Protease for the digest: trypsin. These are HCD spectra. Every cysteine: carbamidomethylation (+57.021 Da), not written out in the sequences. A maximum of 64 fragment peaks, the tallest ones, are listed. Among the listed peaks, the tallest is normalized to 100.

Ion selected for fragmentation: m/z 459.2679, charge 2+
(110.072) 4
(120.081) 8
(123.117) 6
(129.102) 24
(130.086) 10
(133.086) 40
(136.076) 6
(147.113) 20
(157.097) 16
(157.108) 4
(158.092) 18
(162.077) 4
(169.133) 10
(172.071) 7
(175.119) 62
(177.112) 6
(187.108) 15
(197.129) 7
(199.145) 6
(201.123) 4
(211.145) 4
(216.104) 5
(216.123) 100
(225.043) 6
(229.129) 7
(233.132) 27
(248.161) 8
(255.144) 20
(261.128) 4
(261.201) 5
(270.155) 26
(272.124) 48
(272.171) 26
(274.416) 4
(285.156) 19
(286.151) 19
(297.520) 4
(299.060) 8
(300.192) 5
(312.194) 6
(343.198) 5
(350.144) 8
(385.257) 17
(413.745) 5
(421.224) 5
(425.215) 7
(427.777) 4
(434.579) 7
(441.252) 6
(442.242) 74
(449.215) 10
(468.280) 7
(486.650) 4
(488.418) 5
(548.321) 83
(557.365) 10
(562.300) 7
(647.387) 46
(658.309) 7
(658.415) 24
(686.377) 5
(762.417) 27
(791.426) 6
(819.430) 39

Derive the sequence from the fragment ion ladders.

Precursor neutral mass is 916.521 Da (m/z 459.2679, charge state 2+).

The y series is read from the C-terminus and starts from water plus a proton (19.018):
y1 175.119: +156.101 = R
y2 272.171: +97.052 = P
y3 385.257: +113.086 = L/I
y4 548.321: +163.064 = Y
y5 647.387: +99.066 = V
Remainder from the last y ion to MH+: 270.14 = a gap that may be N + R (this step gives no order)

So far the sequence reads [gap 270.14]VYLPR, with masses in place of the unread parts. Leu and Ile weigh the same, so both are written L.

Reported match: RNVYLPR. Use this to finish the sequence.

Gap 270.14 -> RN (270.144)
The peptide's calculated mass is 916.524 Da.

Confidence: 95%
Matched peaks:
- 175.119: y1
- 272.171: y2
- 385.257: y3
- 548.321: y4
- 647.387: y5
- 157.108: y1-H2O
- 158.092: y1-NH3
- 255.144: y2-NH3
- 136.076: immonium Y